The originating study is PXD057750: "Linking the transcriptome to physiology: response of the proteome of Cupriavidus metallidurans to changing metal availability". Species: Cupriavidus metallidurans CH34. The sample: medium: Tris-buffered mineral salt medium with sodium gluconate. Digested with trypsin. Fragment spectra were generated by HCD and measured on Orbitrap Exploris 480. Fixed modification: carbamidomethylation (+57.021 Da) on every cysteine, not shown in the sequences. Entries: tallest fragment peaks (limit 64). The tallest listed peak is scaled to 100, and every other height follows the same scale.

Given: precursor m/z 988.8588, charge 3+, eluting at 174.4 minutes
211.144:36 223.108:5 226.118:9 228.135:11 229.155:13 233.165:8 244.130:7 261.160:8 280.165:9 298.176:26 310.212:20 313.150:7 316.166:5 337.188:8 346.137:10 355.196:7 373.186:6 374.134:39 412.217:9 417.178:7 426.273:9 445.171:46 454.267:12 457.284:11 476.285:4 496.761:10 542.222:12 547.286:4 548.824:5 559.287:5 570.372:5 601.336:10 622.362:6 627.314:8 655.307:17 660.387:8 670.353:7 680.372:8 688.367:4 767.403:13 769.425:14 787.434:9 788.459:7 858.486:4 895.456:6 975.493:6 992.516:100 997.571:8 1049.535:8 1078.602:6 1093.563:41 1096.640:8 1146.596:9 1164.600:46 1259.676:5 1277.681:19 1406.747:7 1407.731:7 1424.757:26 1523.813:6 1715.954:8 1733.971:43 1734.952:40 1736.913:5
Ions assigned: y4 (476.285), y6 (680.372), y7 (767.403), y8 (895.456), y9 (992.516), y9++ (496.761), y10 (1093.563), y10++ (547.286), y11 (1164.600), y12 (1277.681), y13 (1424.757), y14 (1523.813), y16 (1733.971), b3 (374.134), b4 (445.171), b5 (542.222), b6 (655.307), y9-NH3 (975.493), y11-H2O (1146.596), y12-H2O (1259.676), y13-H2O (1406.747), y13-NH3 (1407.731), y16-H2O (1715.954), a3 (346.137), a4 (417.178), a6 (627.314), int. PI (211.144), int. PQ (226.118), int. FL-CO (233.165), int. SGV (244.130), int. FL (261.160), int. PIS-H2O (280.165), int. PIS (298.176), int. VPL (310.212), int. PQS (313.150), int. FAP (316.166), int. PISG (355.196), int. PISGV (454.267), int. PLVF (457.284), int. PISGVF (601.336)
Top candidate: [Gln->pyro-Glu]-QDFAPISGVFSVPLVFLATPQSGFTSLR
Conf.: 0.99
Other candidates: none close
Mods: cyclisation to pyroglutamate on the N-terminus; Calculated monoisotopic mass: 2963.5433 Da; Mass error: +3.8 ppm; Protein match: Extra-cytoplasmic Solute Receptor (bug, Q1LIR8); Protein positions: 122-149